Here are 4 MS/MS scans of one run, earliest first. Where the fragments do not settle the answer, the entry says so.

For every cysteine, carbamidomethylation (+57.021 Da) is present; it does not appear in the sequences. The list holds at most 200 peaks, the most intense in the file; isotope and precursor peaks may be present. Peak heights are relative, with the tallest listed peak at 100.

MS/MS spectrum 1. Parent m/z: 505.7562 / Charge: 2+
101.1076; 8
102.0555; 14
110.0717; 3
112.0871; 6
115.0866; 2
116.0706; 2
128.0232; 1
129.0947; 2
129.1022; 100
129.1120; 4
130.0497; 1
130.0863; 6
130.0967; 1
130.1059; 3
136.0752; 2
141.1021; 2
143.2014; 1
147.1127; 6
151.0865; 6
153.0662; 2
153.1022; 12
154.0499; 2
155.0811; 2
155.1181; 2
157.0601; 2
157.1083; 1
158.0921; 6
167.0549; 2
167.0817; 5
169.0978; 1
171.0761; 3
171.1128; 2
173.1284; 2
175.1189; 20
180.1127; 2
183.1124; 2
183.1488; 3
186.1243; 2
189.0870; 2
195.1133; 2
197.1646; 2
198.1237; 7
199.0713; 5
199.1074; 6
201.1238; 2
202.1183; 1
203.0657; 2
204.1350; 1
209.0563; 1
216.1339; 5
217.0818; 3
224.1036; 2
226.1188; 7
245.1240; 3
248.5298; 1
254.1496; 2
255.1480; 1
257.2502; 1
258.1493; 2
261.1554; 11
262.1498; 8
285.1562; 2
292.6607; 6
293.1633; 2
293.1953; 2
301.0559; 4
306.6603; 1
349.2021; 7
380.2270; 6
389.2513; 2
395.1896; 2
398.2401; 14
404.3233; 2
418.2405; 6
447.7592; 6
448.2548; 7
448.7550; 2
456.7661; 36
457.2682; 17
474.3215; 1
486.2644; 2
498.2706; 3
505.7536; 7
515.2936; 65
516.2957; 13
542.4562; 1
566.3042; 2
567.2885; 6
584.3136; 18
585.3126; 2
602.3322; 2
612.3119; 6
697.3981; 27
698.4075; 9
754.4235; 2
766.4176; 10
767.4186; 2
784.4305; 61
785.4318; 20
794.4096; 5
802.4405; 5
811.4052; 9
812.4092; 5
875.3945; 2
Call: KSLS(ph)PGVSR (0.99)
Theoretical neutral mass: 1009.4958 Da
Bonds covered: 5 of 8
Organism: Homo sapiens
Explained peaks: 175.1189 (y1) | 262.1498 (y2) | 418.2405 (y4) | 515.2936 (y5) | 258.1493 (y5²⁺) | 216.1339 (b2) | 157.1083 (y1-H2O) | 158.0921 (y1-NH3) | 245.1240 (y2-NH3) | 498.2706 (y5-NH3) | 584.3136 (y6-H3PO4) | 292.6607 (y6-H3PO4²⁺) | 697.3981 (y7-H3PO4) | 349.2021 (y7-H3PO4²⁺) | 784.4305 (y8-H3PO4) | 198.1237 (b2-H2O) | 199.1074 (b2-NH3) | 398.2401 (b4-H3PO4) | 101.1076 (a1) | 456.7661 (prec-H3PO4²⁺) | 505.7536 (prec²⁺) | 155.0811 (PG internal) | 173.1284 (SL-CO internal) | 183.1124 (SL-H2O internal) | 201.1238 (SL internal) | 254.1496 (PGV internal) | 112.0871 (immonium R-NH3) | 129.1120 (immonium R) | 293.1633 (y6-H3PO4²⁺ iso1) | 457.2682 (prec-H3PO4²⁺ iso1) | 516.2957 (y5 iso1) | 585.3126 (y6-H3PO4 iso1) | 698.4075 (y7-H3PO4 iso1) | 785.4318 (y8-H3PO4 iso1)

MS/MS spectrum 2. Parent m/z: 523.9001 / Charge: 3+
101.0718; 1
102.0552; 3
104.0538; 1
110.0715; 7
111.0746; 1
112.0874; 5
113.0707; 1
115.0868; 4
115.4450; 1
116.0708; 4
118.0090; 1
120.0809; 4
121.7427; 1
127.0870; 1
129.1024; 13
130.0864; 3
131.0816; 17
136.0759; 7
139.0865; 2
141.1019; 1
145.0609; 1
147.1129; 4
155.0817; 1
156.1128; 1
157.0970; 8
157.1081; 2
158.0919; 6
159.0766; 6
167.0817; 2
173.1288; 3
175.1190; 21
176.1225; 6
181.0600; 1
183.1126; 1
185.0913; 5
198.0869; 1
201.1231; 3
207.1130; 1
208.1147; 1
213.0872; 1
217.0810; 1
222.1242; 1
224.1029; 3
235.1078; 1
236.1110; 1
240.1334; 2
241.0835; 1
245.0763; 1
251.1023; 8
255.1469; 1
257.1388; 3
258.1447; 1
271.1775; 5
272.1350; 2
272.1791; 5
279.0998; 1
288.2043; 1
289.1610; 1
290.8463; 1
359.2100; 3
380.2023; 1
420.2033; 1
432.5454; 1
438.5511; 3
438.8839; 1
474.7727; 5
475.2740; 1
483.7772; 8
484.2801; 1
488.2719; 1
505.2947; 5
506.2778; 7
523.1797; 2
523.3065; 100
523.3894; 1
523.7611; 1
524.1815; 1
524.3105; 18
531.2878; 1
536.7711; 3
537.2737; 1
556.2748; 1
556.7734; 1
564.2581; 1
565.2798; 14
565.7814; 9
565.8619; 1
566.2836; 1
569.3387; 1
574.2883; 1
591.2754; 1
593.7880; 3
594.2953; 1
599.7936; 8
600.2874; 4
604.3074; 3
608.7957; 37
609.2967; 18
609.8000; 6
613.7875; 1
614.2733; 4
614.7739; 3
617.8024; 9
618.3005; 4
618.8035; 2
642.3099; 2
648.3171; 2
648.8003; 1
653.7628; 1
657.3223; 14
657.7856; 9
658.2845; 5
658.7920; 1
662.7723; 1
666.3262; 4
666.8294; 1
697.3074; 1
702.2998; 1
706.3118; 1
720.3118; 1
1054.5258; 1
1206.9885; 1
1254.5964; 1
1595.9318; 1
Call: SAPSGPVRSS(ph)SGMGGR (0.65) / SAPSGPVRS(ph)SSGMGGR (0.25) / SAPSGPVRSSS(ph)GMGGR (0.05)
Organism: Homo sapiens
Explained peaks under the best match: 175.1190 (y1) | 289.1610 (y3) | 420.2033 (y4) | 564.2581 (y6) | 614.2733 (y12²⁺) | 657.7856 (y13²⁺) | 706.3118 (y14²⁺) | 159.0766 (b2) | 157.1081 (y1-H2O) | 158.0919 (y1-NH3) | 272.1350 (y3-NH3) | 720.3118 (y8-H3PO4) | 536.7711 (y11-H3PO4²⁺) | 565.2798 (y12-H3PO4²⁺) | 608.7957 (y13-H3PO4²⁺) | 657.3223 (y14-H3PO4²⁺) | 697.3074 (y14-H2O²⁺) | 131.0816 (a2) | 104.0538 (immonium M) | 112.0874 (immonium R-NH3) | 176.1225 (y1 iso1) | 537.2737 (y11-H3PO4²⁺ iso1) | 565.7814 (y12-H3PO4²⁺ iso1) | 566.2836 (y12-H3PO4²⁺ iso2) | 609.2967 (y13-H3PO4²⁺ iso1) | 609.8000 (y13-H3PO4²⁺ iso2) | 614.7739 (y12²⁺ iso1) | 658.2845 (y13²⁺ iso1) | 658.7920 (y13²⁺ iso2)

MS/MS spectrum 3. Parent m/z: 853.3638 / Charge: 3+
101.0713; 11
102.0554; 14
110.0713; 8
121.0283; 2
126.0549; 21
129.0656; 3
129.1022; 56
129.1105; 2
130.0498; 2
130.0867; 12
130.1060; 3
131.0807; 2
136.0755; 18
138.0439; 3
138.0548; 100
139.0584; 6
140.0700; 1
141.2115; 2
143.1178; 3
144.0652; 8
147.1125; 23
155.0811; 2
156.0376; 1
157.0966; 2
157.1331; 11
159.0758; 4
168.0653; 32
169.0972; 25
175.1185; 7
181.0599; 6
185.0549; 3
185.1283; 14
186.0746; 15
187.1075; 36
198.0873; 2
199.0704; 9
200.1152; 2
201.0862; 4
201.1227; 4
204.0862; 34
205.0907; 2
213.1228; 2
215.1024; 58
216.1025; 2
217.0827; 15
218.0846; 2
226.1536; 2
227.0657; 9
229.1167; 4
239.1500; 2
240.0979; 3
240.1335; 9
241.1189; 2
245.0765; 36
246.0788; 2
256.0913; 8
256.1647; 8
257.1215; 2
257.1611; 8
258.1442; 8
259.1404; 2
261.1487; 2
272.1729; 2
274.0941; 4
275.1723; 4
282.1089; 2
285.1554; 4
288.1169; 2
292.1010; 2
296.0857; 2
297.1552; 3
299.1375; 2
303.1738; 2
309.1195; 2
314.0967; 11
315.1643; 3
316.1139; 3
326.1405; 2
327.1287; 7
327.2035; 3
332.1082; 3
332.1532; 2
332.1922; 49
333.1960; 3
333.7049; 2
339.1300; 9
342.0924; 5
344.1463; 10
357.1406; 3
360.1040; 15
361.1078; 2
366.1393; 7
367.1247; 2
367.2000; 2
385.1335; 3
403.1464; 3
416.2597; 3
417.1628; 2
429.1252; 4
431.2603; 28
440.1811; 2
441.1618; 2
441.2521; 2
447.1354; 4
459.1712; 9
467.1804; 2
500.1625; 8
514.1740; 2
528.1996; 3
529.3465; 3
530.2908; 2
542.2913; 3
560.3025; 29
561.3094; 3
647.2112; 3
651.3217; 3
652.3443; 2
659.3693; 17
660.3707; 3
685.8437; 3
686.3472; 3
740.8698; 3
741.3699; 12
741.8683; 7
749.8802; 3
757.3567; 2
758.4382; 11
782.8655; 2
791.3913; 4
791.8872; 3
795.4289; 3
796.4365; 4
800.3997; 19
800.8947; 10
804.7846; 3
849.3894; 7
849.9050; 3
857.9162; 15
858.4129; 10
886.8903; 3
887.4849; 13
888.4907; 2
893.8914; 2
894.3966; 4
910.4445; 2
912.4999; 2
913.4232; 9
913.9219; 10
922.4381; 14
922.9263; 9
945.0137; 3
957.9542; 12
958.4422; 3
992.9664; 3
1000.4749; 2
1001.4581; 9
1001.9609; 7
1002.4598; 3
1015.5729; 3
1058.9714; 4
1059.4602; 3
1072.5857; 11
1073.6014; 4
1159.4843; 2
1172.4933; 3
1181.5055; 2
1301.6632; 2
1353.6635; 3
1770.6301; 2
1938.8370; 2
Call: VDEDSAEDTQS(ph)NDGKEVVEVGQK (0.95)
Theoretical neutral mass: 2557.0705 Da
Bonds covered: 14 of 22
Organism: Homo sapiens
Explained peaks: 147.1125 (y1) | 275.1723 (y2) | 332.1922 (y3) | 431.2603 (y4) | 560.3025 (y5) | 659.3693 (y6) | 758.4382 (y7) | 887.4849 (y8) | 1015.5729 (y9) | 1301.6632 (y12) | 849.3894 (y15²⁺) | 1172.4933 (y21²⁺) | 215.1024 (b2) | 344.1463 (b3) | 459.1712 (b4) | 129.1022 (y1-H2O) | 130.0867 (y1-NH3) | 257.1611 (y2-H2O) | 258.1442 (y2-NH3) | 315.1643 (y3-NH3) | 542.2913 (y5-H2O) | 685.8437 (y13-H3PO4²⁺) | 749.8802 (y14-H3PO4²⁺) | 800.3997 (y15-H3PO4²⁺) | 857.9162 (y16-H3PO4²⁺) | 922.4381 (y17-H3PO4²⁺) | 957.9542 (y18-H3PO4²⁺) | 441.1618 (b4-H2O) | 187.1075 (a2) | 285.1554 (VGQ internal) | 288.1169 (SAE internal) | 314.0967 (EDS-H2O internal) | 316.1139 (AED internal) | 332.1082 (EDS internal) | 342.0924 (DED-H2O internal) | 360.1040 (DED internal) | 403.1464 (EDSA internal) | 417.1628 (AEDT internal) | 447.1354 (DEDS internal) | 101.0713 (immonium Q) | 102.0554 (immonium E) | 333.1960 (y3 iso1) | 361.1078 (DED internal iso1) | 561.3094 (y5 iso1) | 660.3707 (y6 iso1) | 686.3472 (y13-H3PO4²⁺ iso1) | 800.8947 (y15-H3PO4²⁺ iso1) | 858.4129 (y16-H3PO4²⁺ iso1) | 888.4907 (y8 iso1)

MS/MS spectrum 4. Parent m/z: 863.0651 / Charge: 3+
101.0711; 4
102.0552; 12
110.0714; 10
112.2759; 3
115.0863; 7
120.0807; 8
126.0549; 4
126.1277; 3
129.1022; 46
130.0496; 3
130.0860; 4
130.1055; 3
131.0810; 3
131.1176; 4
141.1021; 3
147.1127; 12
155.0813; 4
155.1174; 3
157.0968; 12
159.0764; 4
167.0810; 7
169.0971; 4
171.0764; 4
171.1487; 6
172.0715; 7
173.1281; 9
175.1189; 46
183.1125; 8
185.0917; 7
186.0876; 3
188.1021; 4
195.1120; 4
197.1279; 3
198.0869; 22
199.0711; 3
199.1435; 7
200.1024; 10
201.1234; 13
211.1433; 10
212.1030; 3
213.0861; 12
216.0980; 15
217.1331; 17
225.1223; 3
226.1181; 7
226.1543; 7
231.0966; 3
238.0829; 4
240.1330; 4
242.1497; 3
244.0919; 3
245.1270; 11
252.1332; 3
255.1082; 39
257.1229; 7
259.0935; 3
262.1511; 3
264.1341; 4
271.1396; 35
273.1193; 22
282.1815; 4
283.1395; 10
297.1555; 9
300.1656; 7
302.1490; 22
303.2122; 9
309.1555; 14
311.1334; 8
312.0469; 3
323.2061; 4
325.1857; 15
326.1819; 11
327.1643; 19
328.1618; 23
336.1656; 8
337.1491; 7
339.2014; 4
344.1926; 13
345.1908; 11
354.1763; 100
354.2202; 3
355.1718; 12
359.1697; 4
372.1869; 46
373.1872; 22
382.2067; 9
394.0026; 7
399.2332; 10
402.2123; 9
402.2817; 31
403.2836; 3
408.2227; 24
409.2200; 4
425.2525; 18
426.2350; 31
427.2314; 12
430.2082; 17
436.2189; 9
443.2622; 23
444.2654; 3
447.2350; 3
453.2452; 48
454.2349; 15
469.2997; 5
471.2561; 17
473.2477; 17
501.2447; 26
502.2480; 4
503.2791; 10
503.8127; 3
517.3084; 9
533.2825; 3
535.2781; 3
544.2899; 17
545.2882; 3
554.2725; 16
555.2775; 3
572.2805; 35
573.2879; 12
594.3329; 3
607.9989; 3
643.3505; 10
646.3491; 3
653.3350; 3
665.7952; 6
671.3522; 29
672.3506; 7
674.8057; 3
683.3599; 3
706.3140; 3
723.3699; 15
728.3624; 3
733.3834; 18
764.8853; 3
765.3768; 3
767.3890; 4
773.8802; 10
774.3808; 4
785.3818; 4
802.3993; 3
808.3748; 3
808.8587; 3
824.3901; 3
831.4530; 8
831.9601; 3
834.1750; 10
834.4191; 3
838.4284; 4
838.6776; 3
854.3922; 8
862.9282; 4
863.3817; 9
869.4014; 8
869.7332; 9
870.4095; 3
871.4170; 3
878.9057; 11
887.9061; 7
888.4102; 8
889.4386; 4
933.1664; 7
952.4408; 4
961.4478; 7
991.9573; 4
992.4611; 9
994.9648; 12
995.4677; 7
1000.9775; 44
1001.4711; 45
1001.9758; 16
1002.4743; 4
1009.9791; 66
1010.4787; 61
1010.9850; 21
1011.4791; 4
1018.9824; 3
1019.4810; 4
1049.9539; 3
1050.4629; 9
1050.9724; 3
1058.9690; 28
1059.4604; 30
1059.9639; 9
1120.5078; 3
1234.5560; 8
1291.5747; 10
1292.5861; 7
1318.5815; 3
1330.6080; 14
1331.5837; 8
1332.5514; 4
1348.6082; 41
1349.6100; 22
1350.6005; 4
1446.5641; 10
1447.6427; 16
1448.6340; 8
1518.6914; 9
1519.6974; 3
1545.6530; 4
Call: VGNTVPFGAGAAVGGGGGSSSS(ph)SEDVKR (0.30) / VGNTVPFGAGAAVGGGGGSSS(ph)SSEDVKR (0.25) / VGNTVPFGAGAAVGGGGGSS(ph)SSSEDVKR (0.20) / VGNTVPFGAGAAVGGGGGS(ph)SSSSEDVKR (0.20)
Organism: Homo sapiens
Explained peaks under the best match: 175.1189 (y1) | 303.2122 (y2) | 402.2817 (y3) | 517.3084 (y4) | 646.3491 (y5) | 733.3834 (y6) | 1332.5514 (y13) | 1545.6530 (y16) | 1058.9690 (y23²⁺) | 157.0968 (b2) | 271.1396 (b3) | 372.1869 (b4) | 471.2561 (b5) | 802.3993 (y7-H3PO4) | 889.4386 (y8-H3PO4) | 1234.5560 (y13-H3PO4) | 1291.5747 (y14-H3PO4) | 1348.6082 (y15-H3PO4) | 674.8057 (y15-H3PO4²⁺) | 961.4478 (y22-H3PO4²⁺) | 1009.9791 (y23-H3PO4²⁺) | 1049.9539 (y23-H2O²⁺) | 1050.4629 (y23-NH3²⁺) | 354.1763 (b4-H2O) | 453.2452 (b5-H2O) | 129.1022 (a2) | 344.1926 (a4) | 443.2622 (a5) | 172.0715 (GGG internal) | 186.0876 (GAG internal) | 200.1024 (AGA internal) | 242.1497 (AAV internal) | 255.1082 (GNT-H2O internal) | 257.1229 (GAGA internal) | 273.1193 (GNT internal) | 302.1490 (PFG internal) | 373.1872 (PFGA internal) | 430.2082 (PFGAG internal) | 501.2447 (PFGAGA internal) | 102.0552 (immonium E) | 120.0807 (immonium F) | 130.1055 (a2 iso1) | 403.2836 (y3 iso1) | 444.2654 (a5 iso1) | 502.2480 (PFGAGA internal iso1) | 1010.4787 (y23-H3PO4²⁺ iso1) | 1010.9850 (y23-H3PO4²⁺ iso2) | 1011.4791 (y23-H3PO4²⁺ iso3) | 1050.9724 (y23-NH3²⁺ iso1) | 1292.5861 (y14-H3PO4 iso1) | 1349.6100 (y15-H3PO4 iso1)

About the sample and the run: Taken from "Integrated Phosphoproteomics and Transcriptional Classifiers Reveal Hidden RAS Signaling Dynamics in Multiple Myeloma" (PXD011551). The sample derives from Homo sapiens. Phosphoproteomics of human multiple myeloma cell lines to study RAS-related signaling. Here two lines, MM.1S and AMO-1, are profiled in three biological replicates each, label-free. The sample: health: multiple myeloma; strain: AMO-1; extract: phosphopeptide enrichment (Fe3+-IMAC). The proteins had been digested by trypsin. Instrument and fragmentation method: Q Exactive Plus, HCD.